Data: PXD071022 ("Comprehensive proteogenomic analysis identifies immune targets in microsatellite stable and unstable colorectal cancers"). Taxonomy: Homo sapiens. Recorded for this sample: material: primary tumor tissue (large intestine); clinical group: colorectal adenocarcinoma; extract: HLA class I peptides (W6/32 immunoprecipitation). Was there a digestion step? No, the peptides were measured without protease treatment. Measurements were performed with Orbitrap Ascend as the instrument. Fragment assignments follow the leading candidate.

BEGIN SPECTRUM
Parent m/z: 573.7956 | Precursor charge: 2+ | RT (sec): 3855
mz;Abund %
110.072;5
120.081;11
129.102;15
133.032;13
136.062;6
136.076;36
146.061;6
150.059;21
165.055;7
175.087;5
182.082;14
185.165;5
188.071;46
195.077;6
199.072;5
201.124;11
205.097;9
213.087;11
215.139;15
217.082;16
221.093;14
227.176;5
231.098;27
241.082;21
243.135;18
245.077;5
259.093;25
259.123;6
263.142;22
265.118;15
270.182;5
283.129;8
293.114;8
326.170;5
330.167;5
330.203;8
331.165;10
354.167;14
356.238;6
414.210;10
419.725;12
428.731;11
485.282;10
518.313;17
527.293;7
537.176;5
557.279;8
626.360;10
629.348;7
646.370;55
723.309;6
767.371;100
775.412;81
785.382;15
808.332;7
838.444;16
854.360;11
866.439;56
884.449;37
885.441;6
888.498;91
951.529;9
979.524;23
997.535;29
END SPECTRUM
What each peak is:
m/z 150.059: y1+ +M
m/z 263.142: y2+ +I
m/z 518.313: y4+ +RV
m/z 646.370: y5+ +Q
m/z 775.412: y6+ +E
m/z 888.498: y7+ +L
m/z 259.093: b2+ +EE
m/z 785.382: b6+
m/z 884.449: b7+ +V
m/z 997.535: b8+ +I
m/z 629.348: y5-NH3+
m/z 241.082: b2-H2O+
m/z 354.167: b3-H2O+
m/z 767.371: b6-H2O+
m/z 866.439: b7-H2O+
m/z 979.524: b8-H2O+
m/z 231.098: a2+
m/z 215.139: int EL-CO
m/z 243.135: int EL
m/z 414.210: int EQR
m/z 527.293: int LEQR
Candidate: EELEQRVIM
Probability: 99%
Other possibilities: n/a
PTMs: none; Elemental formula: C48H83N13O17S; Calculated monoisotopic mass: 1145.5751 Da; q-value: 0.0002; From protein: Bromodomain adjacent to zinc finger domain protein 2A (BAZ2A, Q9UIF9); Neutral mass: 1145.577 Da; Order not fixed by the main ion series: none